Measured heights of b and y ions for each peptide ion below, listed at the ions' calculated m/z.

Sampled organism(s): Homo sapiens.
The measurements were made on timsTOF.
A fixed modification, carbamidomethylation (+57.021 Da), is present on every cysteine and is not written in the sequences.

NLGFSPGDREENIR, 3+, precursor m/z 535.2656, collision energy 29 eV
BEGIN PEAKS
- 285.16  8 [b3]
- 402.25  7 [y3]
- 408.72  17 [y6^2]
- 494.74  7 [y8^2]
- 543.27  35 [y9^2]
- 586.79  15 [y10^2]
- 660.32  12 [y11^2]
- 660.33  15 [y5]
- 688.83  100 [y12^2]
- 745.37  1 [y13^2]
- 1202.54  4 [b11]
END PEAKS

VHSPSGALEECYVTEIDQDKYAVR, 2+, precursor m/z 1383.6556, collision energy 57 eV
BEGIN PEAKS
- 636.38  79 [y5]
- 749.39  100 [b8]
- 751.41  35 [y6]
- 879.47  71 [y7]
- 994.50  51 [y8]
END PEAKS

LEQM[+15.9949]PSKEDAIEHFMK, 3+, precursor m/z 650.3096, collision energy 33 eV
BEGIN PEAKS
- 243.13  12 [b2]
- 278.15  39 [y2]
- 371.19  41 [b3]
- 402.71  38 [y6^2]
- 425.22  50 [y3]
- 438.23  41 [y7^2]
- 480.23  41 [b8^2]
- 518.23  56 [b4]
- 537.74  29 [b9^2]
- 560.26  53 [y9^2]
- 562.28  34 [y4]
- 573.26  43 [b10^2]
- 615.28  37 [b5]
- 624.31  31 [y10^2]
- 691.32  38 [y5]
- 702.31  28 [b6]
- 716.35  100 [y12^2]
- 762.85  32 [b13^2]
- 789.87  44 [y13^2]
- 804.41  24 [y6]
- 830.41  62 [b7]
- 853.90  46 [y14^2]
- 875.44  24 [y7]
- 918.42  28 [y15^2]
- 990.47  32 [y8]
- 1119.51  11 [y9]
- 1145.51  31 [b10]
- 1247.61  16 [y10]
- 1334.64  11 [y11]
- 1431.69  27 [y12]
END PEAKS

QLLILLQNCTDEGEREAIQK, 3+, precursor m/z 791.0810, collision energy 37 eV
BEGIN PEAKS
- 242.15  39 [b2]
- 275.17  33 [y2]
- 355.23  34 [b3]
- 437.24  29 [y7^2]
- 468.32  18 [b4]
- 530.28  30 [y9^2]
- 581.40  5 [b5]
- 588.34  24 [y5]
- 638.31  33 [y11^2]
- 718.33  34 [y12^2]
- 775.35  77 [y13^2]
- 822.54  19 [b7]
- 839.38  58 [y14^2]
- 873.48  27 [y7]
- 895.92  55 [y15^2]
- 952.46  100 [y16^2]
- 1009.00  37 [y17^2]
- 1059.54  38 [y9]
- 1065.55  26 [y18^2]
- 1113.07  47 [b19^2]
- 1122.09  64 [y19^2]
- 1275.62  26 [y11]
END PEAKS